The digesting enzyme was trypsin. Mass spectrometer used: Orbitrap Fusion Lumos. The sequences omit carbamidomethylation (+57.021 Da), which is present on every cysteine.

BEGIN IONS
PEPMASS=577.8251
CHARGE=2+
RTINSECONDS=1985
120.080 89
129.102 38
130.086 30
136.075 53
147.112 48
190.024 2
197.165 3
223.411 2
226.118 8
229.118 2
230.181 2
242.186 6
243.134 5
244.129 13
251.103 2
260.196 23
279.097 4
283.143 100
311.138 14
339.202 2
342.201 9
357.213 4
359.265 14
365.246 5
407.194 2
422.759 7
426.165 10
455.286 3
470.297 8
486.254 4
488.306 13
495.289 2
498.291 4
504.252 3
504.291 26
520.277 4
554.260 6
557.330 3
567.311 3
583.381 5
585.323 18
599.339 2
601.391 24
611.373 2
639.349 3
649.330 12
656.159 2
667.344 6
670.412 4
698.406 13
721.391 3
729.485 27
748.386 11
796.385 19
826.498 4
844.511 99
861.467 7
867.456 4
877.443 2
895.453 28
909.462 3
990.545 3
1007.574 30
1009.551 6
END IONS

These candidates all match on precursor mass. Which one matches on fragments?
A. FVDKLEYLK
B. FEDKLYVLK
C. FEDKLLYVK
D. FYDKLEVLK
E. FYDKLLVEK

Candidate D. Compare the matched b and y ions: 5 for A, 7 for B, 4 for C, 17 for D and 13 for E.

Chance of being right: 0.99
Fragment ions:
a2: 283.14
y7: 844.51
Imm-F: 120.08
Imm-Y: 136.08
y1: 147.11
y1-H2O: 129.10
y1-NH3: 130.09
y8: 1007.57
b7: 895.45
y6: 729.49
y8²⁺: 504.29
y5: 601.39
y2: 260.20
b6: 796.39
y3: 359.27
b2: 311.14
y4: 488.31
DK internal: 244.13
b5-H2O: 649.33
b3: 426.17
LEV internal: 342.20
y4-H2O: 470.30
y7²⁺: 422.76
b5: 667.34
b4: 554.26
y2-H2O: 242.19
y5-H2O: 583.38
LE internal: 243.13
y6²⁺: 365.25
a7: 867.46
DKLE internal: 486.25
DKL internal: 357.21
YD internal: 279.10
YDKL internal: 520.28
y7-H2O: 826.50
a5: 639.35
LEVL internal: 455.29
EV internal: 229.12
y8-H2O²⁺: 495.29
b7-H2O: 877.44
YDK internal: 407.19
YD-CO internal: 251.10